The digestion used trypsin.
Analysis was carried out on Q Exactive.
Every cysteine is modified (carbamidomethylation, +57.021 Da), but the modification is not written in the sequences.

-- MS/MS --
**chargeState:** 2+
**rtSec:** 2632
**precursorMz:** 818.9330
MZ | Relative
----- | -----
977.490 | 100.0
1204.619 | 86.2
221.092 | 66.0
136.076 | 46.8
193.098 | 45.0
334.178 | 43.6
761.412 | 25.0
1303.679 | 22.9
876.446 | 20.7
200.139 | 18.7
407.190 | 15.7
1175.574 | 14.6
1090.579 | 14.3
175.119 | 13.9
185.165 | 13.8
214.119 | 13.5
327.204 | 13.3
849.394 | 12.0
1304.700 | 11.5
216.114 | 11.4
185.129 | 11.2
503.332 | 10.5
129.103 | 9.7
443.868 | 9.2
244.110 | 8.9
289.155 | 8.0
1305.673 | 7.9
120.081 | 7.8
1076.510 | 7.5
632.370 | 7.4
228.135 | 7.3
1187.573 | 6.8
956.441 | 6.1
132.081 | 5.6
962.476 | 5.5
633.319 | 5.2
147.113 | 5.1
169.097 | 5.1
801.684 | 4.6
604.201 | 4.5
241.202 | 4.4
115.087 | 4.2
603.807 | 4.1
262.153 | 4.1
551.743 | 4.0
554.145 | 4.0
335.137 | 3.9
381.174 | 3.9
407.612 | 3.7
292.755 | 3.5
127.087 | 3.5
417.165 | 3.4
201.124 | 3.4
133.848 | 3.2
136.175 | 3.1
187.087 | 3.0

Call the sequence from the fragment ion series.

The precursor's neutral mass is 1635.851 Da, given m/z 818.9330 and charge 2+.

y ions read from the C-terminal end; the starting point is water plus a proton (19.018):
y1 147.113: +128.095 = K
y(n) 503.332: +356.219 = a gap (residues unknown)
y(n) 632.370: +129.038 = E
y(n) 977.490: +345.120 = a gap (residues unknown)
y(n) 1090.579: +113.089 = L/I
y(n) 1204.619: +114.040 = N
y(n) 1303.679: +99.060 = V
Step from the last y ion to MH+: 333.18 = a gap (residues unknown)

b series | from N-terminus | start H+ (1.007):
b2 221.092: +220.085 = a gap consistent with G + Y
b3 334.178: +113.086 = L/I
b(n) 761.412: +427.234 = a gap (residues unknown)
b(n) 876.446: +115.034 = D

Joining the ladders at b 761.412 and y 977.490: 101.04 = T
Joining the ladders at b 876.446 and y 632.370: 129.05 = E

From these steps alone: <gap 220.085>LVNLTDEE<gap 356.219>K. L is written for L/I.

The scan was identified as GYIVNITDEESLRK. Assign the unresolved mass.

220.085 = GY (calculated 220.085)
356.219 = SLR (calculated 356.217)
Whole peptide: calculated 1635.847 Da, measured 1635.851.

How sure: 99%
Fragment ions: 977.490 -> y8 | 1204.619 -> y10 | 221.092 -> b2 | 136.076 -> imm(Y) | 193.098 -> a2 | 334.178 -> b3 | 761.412 -> b7 | 1303.679 -> y11 | 876.446 -> b8 | 200.139 -> internal NI-CO | 1090.579 -> y9 | 214.119 -> internal VN | 327.204 -> internal IVN | 503.332 -> y4 | 129.103 -> y1-H2O | 632.370 -> y5 | 228.135 -> internal NI | 1187.573 -> y10-NH3 | 147.113 -> y1 | 201.124 -> internal SL